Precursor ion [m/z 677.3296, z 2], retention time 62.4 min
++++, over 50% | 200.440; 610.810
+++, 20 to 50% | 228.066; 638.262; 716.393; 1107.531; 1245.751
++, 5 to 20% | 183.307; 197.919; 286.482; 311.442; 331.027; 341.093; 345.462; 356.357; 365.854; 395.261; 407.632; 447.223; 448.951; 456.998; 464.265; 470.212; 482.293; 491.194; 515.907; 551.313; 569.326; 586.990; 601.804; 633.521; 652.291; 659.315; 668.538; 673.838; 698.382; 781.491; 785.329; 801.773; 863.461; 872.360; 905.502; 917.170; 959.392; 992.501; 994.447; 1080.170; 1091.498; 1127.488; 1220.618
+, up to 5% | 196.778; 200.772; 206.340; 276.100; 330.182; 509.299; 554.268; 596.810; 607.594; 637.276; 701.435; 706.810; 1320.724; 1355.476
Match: ILPASSFFEN[+0.9840]LN[+0.9840] (confidence 99%)
Modified residues: deamidation on N10 and deamidation on N12 | Chemical formula: C63H92N12O21 | Monoisotopic mass: 1352.6500 Da | Cleavages seen: 9 of 11 | Residues whose order the peaks leave open: P3-A4
Matched peaks: y4 = 491.19, y5 = 638.26, y6 = 785.33, y7 = 872.36, y8 = 959.39, y10 = 1127.49, b4 = 395.26, b5 = 482.29, b6 = 569.33, b7 = 716.39, b8 = 863.46, b9 = 992.50, b10 = 1107.53, b11 = 1220.62, b6-18 = 551.31, b7-18 = 698.38

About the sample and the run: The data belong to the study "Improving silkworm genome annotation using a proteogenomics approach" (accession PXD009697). The sample was taken from Bombyx mori. Digest: trypsin. The peptides were measured on LTQ Orbitrap.